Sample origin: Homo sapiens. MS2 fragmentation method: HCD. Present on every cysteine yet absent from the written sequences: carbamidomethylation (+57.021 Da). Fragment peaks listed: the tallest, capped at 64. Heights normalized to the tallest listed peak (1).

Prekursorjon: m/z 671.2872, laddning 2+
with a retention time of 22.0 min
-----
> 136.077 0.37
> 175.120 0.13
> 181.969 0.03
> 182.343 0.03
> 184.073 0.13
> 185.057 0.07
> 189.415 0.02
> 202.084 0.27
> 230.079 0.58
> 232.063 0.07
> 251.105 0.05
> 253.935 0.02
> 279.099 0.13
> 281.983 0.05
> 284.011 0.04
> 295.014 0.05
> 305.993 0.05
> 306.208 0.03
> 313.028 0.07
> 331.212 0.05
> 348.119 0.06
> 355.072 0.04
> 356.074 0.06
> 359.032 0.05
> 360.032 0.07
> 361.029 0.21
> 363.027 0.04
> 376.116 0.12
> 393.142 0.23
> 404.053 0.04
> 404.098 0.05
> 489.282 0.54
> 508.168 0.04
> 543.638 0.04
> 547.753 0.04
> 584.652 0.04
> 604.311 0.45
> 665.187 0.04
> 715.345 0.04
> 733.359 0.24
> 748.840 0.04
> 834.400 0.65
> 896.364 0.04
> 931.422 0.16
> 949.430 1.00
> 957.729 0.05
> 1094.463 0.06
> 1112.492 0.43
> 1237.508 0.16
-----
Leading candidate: NDYDTEDGTGVR - confident, 99%
Modifications: none; Molecular formula: C53H80N16O25; Precursor mass error: +8.8 ppm; Protein's organism: Homo sapiens; Measured neutral mass: 1340.560 Da
Peak annotations: Imm-Y (136.077), y1 (175.120), a2 (202.084), b2 (230.079), int DY-CO (251.105), int DY (279.099), y3 (331.212), b3-NH3 (376.116), b3 (393.142), y5 (489.282), b4 (508.168), y6 (604.311), y7-H2O (715.345), y7 (733.359), y8 (834.400), y9-H2O (931.422), y9 (949.430), y10 (1112.492)